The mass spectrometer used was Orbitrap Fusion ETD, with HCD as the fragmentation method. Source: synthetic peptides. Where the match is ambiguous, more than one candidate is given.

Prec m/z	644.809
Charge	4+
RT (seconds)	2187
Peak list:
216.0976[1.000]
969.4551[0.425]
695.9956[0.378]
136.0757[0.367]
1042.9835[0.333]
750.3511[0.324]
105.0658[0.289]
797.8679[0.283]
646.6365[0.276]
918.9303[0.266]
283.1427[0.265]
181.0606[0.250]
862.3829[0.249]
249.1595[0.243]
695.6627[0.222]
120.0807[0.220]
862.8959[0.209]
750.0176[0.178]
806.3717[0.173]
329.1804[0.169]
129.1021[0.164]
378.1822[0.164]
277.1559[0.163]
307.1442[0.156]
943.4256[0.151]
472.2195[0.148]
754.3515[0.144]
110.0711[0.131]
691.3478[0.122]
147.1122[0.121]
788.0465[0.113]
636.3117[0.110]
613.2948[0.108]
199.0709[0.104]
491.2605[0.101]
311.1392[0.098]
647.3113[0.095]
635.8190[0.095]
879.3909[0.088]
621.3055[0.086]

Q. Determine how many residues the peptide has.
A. Residue count: 22.

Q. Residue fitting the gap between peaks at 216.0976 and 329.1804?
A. Here the gap is 113.0828, a match for leucine or isoleucine (L/I) with its residue mass of 113.0841.

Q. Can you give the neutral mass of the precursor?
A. Applying (m/z − 1.00728) × 4 yields 2575.207 Da.

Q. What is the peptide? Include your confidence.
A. SQIYFTLESHENALHDAEIAC[+57.0215]K [99%]

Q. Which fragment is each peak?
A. imm(H) (110.0711), imm(F) (120.0807), y1-H2O (129.1021), imm(Y) (136.0757), y1 (147.1122), b2-NH3 (199.0709), b2 (216.0976), internal IY-CO (249.1595), internal IY (277.1559), internal YF-CO (283.1427), y2 (307.1442), internal YF (311.1392), b3 (329.1804), y3 (378.1822), y8++ (472.2195), y4 (491.2605), y11++ (621.3055), y17+++ (646.6365), y6 (691.3478), y18+++ (695.6627), b18+++ (695.9956), y19+++ (750.0176), y19+++ isotope (750.3511), y13++ (754.3515), y14++ (797.8679), y7 (806.3717), y15++ (862.3829), y15++ isotope (862.8959), y16++ (918.9303), y8 (943.4256), y17++ (969.4551), y18++ (1042.9835)

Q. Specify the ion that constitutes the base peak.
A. m/z 216.0976: b2, the first 2 residues (SQ), charge 1+.

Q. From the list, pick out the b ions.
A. b2, b3 and b18.